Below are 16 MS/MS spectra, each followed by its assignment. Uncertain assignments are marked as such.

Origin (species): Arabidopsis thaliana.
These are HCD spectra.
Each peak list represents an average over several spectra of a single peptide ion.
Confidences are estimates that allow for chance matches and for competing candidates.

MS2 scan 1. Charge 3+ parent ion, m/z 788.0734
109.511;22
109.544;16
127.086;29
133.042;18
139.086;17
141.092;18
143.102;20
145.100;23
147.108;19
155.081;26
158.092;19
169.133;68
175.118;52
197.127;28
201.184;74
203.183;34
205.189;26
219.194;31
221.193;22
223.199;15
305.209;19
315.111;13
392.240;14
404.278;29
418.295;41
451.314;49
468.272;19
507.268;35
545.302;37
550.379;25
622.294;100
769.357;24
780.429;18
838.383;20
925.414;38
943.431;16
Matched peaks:
451.314  y1+ +K(itraq8)
550.379  y2+ +V
780.429  y4+ +DD
392.240  b1+ +(itraq8)-S
507.268  b2+ +D
622.294  b3+ +D
769.357  b4+ +F
943.431  b6+ +SS
838.383  b5-H2O+
925.414  b6-H2O+
315.111  internal-C(cam)GP
133.042  Imm-C(cam)
305.209  cleaved tag
ID: (itraq8)-SDDFSSLC(cam)GPVIDDVK(itraq8)
Chance of being right: 99%

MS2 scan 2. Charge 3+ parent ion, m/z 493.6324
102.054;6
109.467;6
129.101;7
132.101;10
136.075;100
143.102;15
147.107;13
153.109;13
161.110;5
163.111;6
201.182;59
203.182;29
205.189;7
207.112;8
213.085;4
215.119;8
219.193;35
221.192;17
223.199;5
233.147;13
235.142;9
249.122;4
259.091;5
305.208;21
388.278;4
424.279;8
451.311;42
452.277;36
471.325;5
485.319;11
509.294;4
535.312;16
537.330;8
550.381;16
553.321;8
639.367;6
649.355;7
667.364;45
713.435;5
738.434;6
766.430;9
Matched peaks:
451.311  y1+ +K(itraq8)
550.381  y2+ +V
713.435  y3+ +Y
452.277  b1+ +(itraq8)-F
553.321  b2+ +T
667.364  b3+ +N
766.430  b4+ +V
535.312  b2-H2O+
649.355  b3-H2O+
424.279  a1+
639.367  a3+
738.434  a4+
136.075  Imm-Y
305.208  cleaved tag
ID: (itraq8)-FTNVYVK(itraq8)
Chance of being right: 99%

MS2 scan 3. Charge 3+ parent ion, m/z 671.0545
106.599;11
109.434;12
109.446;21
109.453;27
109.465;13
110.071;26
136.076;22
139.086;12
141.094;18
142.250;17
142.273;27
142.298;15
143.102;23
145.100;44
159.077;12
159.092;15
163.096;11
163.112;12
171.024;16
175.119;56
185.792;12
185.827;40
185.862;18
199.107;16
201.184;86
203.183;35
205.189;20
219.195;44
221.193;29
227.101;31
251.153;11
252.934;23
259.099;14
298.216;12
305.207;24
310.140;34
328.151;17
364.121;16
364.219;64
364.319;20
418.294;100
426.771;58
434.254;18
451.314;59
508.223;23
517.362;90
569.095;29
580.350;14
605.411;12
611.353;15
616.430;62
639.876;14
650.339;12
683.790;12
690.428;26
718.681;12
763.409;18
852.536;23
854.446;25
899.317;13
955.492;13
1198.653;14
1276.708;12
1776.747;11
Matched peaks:
175.119  y1+ +R
611.353  y5+
854.446  y8+ +GGE
955.492  y9+ +T
418.294  b1+ +(itraq8)-L
517.362  b2+ +V
616.430  b3+ +V
310.140  internal-PET-H2O
328.151  internal-PET
110.071  Imm-H
305.207  cleaved tag
ID: (itraq8)-LVVPETLTGGESVHLR
Chance of being right: 90%

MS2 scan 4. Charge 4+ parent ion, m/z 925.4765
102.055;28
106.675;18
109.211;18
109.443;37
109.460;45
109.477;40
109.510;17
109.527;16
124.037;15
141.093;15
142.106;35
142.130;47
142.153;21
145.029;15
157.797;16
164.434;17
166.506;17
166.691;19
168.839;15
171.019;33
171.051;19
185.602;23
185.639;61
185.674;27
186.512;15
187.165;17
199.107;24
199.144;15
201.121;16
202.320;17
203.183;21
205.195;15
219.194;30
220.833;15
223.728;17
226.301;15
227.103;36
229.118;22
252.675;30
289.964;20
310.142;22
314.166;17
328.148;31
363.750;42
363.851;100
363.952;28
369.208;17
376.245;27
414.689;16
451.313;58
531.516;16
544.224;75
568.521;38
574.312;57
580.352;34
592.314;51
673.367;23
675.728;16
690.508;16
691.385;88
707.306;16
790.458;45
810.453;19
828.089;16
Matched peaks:
451.313  y1+ +K(itraq8)
580.352  y2+ +E
810.453  y4+ +TE
376.245  b1+ +(itraq8)-A
592.314  b3+ +ES
691.385  b4+ +V
790.458  b5+ +V
574.312  b3-H2O+
673.367  b4-H2O+
314.166  internal-IEA
328.148  internal-PET
544.224  internal-PETTD
102.055  Imm-E
ID: (itraq8)-AESVVEAEPETTDIEAVVVSDVSEVTEEK(itraq8)
Chance of being right: 90%

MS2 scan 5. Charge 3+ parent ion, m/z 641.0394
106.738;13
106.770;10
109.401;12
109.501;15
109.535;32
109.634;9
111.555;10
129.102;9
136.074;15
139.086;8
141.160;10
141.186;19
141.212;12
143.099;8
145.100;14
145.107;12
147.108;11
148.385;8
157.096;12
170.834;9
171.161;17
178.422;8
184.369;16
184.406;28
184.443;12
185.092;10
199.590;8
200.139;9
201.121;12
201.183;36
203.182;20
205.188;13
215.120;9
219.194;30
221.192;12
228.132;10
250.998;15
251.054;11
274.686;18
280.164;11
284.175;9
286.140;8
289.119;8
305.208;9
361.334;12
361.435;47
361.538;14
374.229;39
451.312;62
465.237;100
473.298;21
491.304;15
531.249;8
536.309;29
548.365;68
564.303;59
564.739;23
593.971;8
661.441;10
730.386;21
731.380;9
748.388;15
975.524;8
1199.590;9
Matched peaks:
451.312  y1+ +K(itraq8)
548.365  y2+ +P
274.686  y2++
661.441  y3+ +I
465.237  b1+ +(itraq8)-C(cam)
564.303  b2+ +V
748.388  b4+ +PS
730.386  b4-H2O+
536.309  a2+
286.140  internal-LGD
305.208  cleaved tag
731.380  b4-H2O+ isotope
ID: (itraq8)-C(cam)VPSLNLGDIPK(itraq8)
Chance of being right: 99%

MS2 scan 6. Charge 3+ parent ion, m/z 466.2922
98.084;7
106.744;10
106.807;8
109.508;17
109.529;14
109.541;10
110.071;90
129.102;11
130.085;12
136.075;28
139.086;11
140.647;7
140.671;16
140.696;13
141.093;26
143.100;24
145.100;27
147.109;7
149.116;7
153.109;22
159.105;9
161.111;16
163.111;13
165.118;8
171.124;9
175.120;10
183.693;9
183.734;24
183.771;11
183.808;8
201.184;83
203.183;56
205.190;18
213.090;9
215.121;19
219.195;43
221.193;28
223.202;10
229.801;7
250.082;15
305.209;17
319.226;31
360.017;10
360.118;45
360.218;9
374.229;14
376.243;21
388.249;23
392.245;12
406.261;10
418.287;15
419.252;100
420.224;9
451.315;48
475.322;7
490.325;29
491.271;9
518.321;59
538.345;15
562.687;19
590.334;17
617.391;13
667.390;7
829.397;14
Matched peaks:
451.315  y1+ +K(itraq8)
538.345  y2+ +S
667.390  y3+ +E
419.252  b1+ +(itraq8)-N
518.321  b2+ +V
617.391  b3+ +V
490.325  a2+
305.209  cleaved tag
ID: (itraq8)-NVVLESK(itraq8)
Chance of being right: 99%

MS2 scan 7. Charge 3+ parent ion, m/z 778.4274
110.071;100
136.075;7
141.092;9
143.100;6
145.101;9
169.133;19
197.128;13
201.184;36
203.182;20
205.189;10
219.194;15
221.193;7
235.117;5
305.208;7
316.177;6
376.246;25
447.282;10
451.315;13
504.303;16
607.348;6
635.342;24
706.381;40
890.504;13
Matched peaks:
451.315  y1+ +K(itraq8)
376.246  b1+ +(itraq8)-A
447.282  b2+ +A
504.303  b3+ +G
635.342  b4+ +M
706.381  b5+ +A
890.504  b7+ +LA
607.348  a4+
169.133  internal-PV-CO
197.128  internal-PV
235.117  internal-HP
110.071  Imm-H
305.208  cleaved tag
ID: (itraq8)-AAGMALAQHPVVNASC(cam)K(itraq8)
Chance of being right: 90%

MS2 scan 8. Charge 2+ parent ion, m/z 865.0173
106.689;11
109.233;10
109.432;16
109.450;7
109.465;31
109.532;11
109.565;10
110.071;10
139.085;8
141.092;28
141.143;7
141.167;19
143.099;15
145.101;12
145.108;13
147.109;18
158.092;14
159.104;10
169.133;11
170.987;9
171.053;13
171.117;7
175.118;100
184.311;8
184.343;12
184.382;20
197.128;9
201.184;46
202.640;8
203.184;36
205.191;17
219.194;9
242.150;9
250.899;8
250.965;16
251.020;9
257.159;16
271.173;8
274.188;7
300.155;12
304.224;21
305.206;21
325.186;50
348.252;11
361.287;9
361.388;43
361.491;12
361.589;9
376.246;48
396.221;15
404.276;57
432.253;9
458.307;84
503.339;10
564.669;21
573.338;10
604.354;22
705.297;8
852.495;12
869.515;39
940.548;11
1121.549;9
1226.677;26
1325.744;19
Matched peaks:
175.118  y1+ +R
432.253  y4+ +GSL
869.515  y8+
940.548  y9+ +A
1226.677  y12+ +GTQ
1325.744  y13+ +V
404.276  b1+ +(itraq8)-V
503.339  b2+ +V
158.092  y1-NH3+
271.173  y2-NH3+
852.495  y8-NH3+
325.186  internal-PVQ
396.221  internal-QAPV
305.206  cleaved tag
ID: (itraq8)-VVGTQAPVQLGSLR
Chance of being right: 90%

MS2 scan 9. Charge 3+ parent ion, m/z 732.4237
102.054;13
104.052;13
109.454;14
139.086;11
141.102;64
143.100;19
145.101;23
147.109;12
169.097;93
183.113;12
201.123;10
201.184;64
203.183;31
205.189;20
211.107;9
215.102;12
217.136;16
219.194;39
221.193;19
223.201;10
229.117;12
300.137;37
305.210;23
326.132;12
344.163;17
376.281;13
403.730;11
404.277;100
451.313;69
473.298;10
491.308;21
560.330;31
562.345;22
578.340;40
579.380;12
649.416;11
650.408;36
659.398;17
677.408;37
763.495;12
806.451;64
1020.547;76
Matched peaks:
451.313  y1+ +K(itraq8)
579.380  y2+ +Q
650.408  y3+ +A
763.495  y4+ +L
404.277  b1+ +(itraq8)-V
491.308  b2+ +S
578.340  b3+ +S
677.408  b4+ +V
806.451  b5+ +E
1020.547  b7+ +VD
562.345  y2-NH3+
473.298  b2-H2O+
560.330  b3-H2O+
659.398  b4-H2O+
376.281  a1+
649.416  a4+
141.102  internal-PA-CO
169.097  internal-PA
201.123  internal-VE-CO
211.107  internal-VE-H2O
215.102  internal-VD
229.117  internal-VE
300.137  internal-PAM
102.054  Imm-E
104.052  Imm-M
305.210  cleaved tag
ID: (itraq8)-VSSVEVDLPAMLAQK(itraq8)
Chance of being right: 99%

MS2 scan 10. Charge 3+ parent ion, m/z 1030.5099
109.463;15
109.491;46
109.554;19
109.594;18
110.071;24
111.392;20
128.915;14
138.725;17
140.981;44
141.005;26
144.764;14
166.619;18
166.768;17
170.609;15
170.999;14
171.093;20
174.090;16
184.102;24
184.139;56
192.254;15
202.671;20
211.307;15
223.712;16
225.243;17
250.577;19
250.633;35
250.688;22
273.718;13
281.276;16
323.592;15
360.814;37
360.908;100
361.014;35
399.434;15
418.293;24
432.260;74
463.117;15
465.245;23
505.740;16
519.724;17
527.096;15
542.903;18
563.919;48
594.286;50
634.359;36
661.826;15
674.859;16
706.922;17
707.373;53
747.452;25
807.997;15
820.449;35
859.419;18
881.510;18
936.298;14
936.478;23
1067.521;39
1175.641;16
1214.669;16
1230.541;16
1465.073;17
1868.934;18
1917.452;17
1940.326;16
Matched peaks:
432.260  y4+
859.419  y8+
1067.521  y10+ +HA
465.245  b1+ +(itraq8)-C(cam)
594.286  b2+ +E
707.373  b3+ +L
820.449  b4+ +I
110.071  Imm-H
ID: (itraq8)-C(cam)ELIDEEQAFGVIVDHANTPDGLSR
Chance of being right: 90%

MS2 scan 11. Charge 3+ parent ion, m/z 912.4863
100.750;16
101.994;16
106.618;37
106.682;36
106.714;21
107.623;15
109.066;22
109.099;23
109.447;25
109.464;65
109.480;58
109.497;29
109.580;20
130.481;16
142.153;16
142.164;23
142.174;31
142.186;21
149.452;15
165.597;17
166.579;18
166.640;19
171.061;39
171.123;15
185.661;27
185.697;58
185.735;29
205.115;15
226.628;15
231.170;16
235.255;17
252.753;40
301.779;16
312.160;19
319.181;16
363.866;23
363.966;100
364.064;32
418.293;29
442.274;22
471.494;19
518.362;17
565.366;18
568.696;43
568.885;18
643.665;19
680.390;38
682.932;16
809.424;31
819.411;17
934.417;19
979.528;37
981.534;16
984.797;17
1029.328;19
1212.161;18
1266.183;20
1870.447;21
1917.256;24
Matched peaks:
442.274  y4+
819.411  y7+ +EFT
418.293  b1+ +(itraq8)-L
565.366  b2+ +F
680.390  b3+ +D
809.424  b4+ +E
979.528  b6+ +LG
ID: (itraq8)-LFDELGIVAEDVPVDEFTPLGR
Chance of being right: 90%

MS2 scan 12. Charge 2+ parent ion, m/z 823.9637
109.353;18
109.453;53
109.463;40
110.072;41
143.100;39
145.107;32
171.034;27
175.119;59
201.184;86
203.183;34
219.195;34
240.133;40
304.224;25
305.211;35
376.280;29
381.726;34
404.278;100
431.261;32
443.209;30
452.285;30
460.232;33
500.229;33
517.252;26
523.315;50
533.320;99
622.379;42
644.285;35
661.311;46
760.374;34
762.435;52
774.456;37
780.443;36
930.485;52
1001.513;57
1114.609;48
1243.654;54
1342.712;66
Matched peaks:
175.119  y1+ +R
460.232  y4+ +PMG
517.252  y5+ +G
661.311  y7+ +GS
760.374  y8+ +V
930.485  y10+ +GL
1001.513  y11+ +A
1114.609  y12+ +L
1243.654  y13+ +E
404.278  b1+ +(itraq8)-V
533.320  b2+ +E
774.456  b5+ +LAG
443.209  y4-NH3+
500.229  y5-NH3+
644.285  y7-NH3+
376.280  a1+
305.211  cleaved tag
ID: (itraq8)-VELAGLVGSGPMGR
Chance of being right: 99%

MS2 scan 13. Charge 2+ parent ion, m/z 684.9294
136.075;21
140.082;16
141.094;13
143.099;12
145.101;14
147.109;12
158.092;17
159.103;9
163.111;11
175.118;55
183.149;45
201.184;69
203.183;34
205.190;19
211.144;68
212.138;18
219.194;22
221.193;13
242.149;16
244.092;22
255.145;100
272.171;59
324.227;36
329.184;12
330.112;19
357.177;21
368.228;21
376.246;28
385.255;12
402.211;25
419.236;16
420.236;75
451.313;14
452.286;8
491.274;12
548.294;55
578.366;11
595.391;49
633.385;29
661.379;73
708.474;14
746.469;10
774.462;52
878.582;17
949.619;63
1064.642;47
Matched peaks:
175.118  y1+ +R
272.171  y2+ +P
385.255  y3+ +L
595.391  y5+ +PL
708.474  y6+ +L
878.582  y8+ +GL
949.619  y9+ +A
420.236  b1+ +(itraq8)-D
491.274  b2+ +A
548.294  b3+ +G
661.379  b4+ +L
774.462  b5+ +L
158.092  y1-NH3+
255.145  y2-NH3+
368.228  y3-NH3+
578.366  y5-NH3+
633.385  a4+
746.469  a5+
183.149  internal-LP-CO
211.144  internal-LP
242.149  internal-AGL
324.227  internal-LLP
ID: (itraq8)-DAGLLPLLPR
Chance of being right: 99%

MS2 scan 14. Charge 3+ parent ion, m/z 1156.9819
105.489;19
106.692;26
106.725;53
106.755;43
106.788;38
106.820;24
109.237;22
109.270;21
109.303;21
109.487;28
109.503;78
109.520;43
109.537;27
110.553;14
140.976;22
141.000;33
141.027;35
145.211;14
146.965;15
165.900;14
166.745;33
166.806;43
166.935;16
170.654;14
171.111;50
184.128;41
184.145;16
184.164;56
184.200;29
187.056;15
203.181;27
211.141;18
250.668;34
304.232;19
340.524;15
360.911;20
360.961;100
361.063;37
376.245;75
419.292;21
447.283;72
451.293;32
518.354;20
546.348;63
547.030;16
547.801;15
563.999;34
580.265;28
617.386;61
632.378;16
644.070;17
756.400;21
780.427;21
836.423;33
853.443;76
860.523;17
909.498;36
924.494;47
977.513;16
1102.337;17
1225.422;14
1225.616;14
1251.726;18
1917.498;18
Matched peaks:
756.400  y7+
853.443  y8+ +P
924.494  y9+ +A
376.245  b1+ +(itraq8)-A
447.283  b2+ +A
546.348  b3+ +V
617.386  b4+ +A
909.498  b6+ +YE
836.423  y8-NH3+
419.292  a2+
518.354  a3+
580.265  internal-PPQAGE
ID: (itraq8)-AAVAYEPNK(itraq8)PLVIEDVQVAPPQAGEVR
Chance of being right: 90%

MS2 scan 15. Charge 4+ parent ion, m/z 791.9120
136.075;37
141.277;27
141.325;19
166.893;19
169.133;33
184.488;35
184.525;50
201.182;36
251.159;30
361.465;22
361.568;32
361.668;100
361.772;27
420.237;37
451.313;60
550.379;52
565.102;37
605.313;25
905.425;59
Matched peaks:
451.313  y1+ +K(itraq8)
550.379  y2+ +V
420.237  b1+ +(itraq8)-D
605.313  b3+ +AN
905.425  b6+ +NAD
136.075  Imm-Y
ID: (itraq8)-DANNADFANFLQWYSQAGTPVVK(itraq8)
Chance of being right: 60%

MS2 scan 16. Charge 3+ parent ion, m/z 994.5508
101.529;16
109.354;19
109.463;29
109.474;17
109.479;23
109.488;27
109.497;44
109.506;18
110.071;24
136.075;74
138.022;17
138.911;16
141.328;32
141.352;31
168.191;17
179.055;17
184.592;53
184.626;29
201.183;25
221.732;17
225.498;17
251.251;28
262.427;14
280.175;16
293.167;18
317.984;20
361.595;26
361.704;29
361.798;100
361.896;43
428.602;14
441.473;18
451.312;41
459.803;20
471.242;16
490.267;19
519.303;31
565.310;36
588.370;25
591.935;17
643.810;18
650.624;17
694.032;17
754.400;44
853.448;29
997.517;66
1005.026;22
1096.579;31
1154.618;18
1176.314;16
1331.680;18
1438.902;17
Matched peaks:
451.312  y1+ +K(itraq8)
588.370  y2+ +H
754.400  b4+
853.448  b5+ +V
997.517  b7+ +SG
1096.579  b8+ +V
110.071  Imm-H
136.075  Imm-Y
ID: (itraq8)-FSTNVSGVYAIGDVIPGPMLAHK(itraq8)
Chance of being right: 90%